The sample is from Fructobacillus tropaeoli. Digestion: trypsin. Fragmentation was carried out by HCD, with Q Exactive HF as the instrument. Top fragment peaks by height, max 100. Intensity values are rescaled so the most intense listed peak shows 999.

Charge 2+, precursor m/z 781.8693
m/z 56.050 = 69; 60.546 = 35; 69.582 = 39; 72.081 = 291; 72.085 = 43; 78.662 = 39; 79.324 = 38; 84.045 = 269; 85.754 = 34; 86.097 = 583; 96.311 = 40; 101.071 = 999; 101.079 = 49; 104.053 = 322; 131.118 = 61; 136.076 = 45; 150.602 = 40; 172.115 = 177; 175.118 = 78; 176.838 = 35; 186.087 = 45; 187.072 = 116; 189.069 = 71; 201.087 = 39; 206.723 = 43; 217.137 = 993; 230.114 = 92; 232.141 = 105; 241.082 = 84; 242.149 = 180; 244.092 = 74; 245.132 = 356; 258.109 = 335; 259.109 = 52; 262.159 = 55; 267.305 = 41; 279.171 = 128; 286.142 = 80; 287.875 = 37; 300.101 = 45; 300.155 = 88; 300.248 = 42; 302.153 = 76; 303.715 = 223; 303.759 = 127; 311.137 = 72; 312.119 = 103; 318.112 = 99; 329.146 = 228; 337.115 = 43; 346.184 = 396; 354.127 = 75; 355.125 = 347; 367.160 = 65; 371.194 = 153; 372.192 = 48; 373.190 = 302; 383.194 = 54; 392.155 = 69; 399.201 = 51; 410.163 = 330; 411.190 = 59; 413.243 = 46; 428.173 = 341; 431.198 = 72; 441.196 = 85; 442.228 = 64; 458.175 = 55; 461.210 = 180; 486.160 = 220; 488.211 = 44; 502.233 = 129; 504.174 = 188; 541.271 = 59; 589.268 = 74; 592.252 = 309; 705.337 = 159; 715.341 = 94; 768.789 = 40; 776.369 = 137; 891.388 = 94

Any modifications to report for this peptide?
The answer is no.

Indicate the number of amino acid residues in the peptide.
14 residues in total.

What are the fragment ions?
imm V (72.08), imm E-H2O (84.05), imm L/I (86.10), imm Q (101.07), imm M (104.05), y1 (175.12), a2 (217.14), y2 (232.14), b2 (245.13), int. AVD (286.14), int. EAV (300.16), int. QEA-H2O (311.14), int. QEA (329.15), y3 (346.18), int. LQE (371.19), b3 (373.19), int. DALM (431.20), int. LQEA (442.23), y4 (461.21), b4 (502.23), y5 (592.25), y6 (705.34), y7 (776.37), y8 (891.39)

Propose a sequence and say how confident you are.
MLQEAVDALMDNGR
Probability: 99%

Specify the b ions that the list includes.
b2, b3 and b4.

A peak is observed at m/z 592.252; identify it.
Ion y5 is the peak at m/z 592.252: the last 5 residues (MDNGR), charge 1+.

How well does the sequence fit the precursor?
The error is +0.8 ppm relative to the theoretical m/z of 781.8687.

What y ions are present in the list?
y1, y2, y3, y4, y5, y6, y7 and y8.